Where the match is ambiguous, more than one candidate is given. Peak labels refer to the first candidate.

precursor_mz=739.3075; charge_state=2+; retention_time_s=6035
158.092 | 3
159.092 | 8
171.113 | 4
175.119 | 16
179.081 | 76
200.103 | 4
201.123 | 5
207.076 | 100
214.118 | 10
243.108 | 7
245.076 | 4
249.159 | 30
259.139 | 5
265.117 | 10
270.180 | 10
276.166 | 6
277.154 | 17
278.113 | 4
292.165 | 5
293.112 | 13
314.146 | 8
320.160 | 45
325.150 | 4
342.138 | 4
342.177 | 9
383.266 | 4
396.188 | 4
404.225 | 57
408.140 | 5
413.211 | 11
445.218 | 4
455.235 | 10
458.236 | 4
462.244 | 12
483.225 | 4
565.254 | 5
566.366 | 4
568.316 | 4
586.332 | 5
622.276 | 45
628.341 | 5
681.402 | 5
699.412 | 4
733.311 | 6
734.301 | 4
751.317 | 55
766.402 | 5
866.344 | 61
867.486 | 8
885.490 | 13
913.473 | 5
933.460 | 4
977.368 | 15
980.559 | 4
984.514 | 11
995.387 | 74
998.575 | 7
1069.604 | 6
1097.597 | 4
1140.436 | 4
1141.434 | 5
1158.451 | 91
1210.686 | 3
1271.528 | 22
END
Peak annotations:
175.119: y1 +R
276.166: y2 +T
462.244: y3 +W
565.254: y4 +C
622.276: y5 +G
751.317: y6 +E
866.344: y7 +D
995.387: y8 +E
1158.451: y9 +Y
1271.528: y10 +L
207.076: b1 +(carb)-Y
320.160: b2 +L
483.225: b3 +Y
158.092: y1-NH3
259.139: y2-NH3
445.218: y3-NH3
733.311: y6-H2O
977.368: y8-H2O
1140.436: y9-H2O
179.081: a1
292.165: a2
245.076: internal ED
249.159: internal LY-CO
265.117: internal YE-CO
277.154: internal LY
293.112: internal YE
408.140: internal YED
159.092: W immonium
1141.434: y9-H2O 13C
Interpretation: (carb)-YLYEDEGCWTR
ID confidence: fairly high, 90%
Runners-up: none
Mods: carbamylation on the N-terminus | Error: +1.7 ppm | Bond coverage: 10 of 10 | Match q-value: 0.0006 | Observed mass: 1476.600 Da | Residues whose order the peaks leave open: none

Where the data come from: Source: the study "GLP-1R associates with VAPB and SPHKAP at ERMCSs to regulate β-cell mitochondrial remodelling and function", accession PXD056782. Species sampled: Rattus norvegicus. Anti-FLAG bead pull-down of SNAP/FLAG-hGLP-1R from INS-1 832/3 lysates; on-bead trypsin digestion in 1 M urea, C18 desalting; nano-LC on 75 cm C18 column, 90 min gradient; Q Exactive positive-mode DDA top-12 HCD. Recorded for this sample: material: beta cell line (insulinoma cells); extract: anti-FLAG co-immunoprecipitate, on-bead tryptic digest. Protease for the digest: trypsin. The peptide ions were fragmented by HCD; the mass spectrometer was Q Exactive.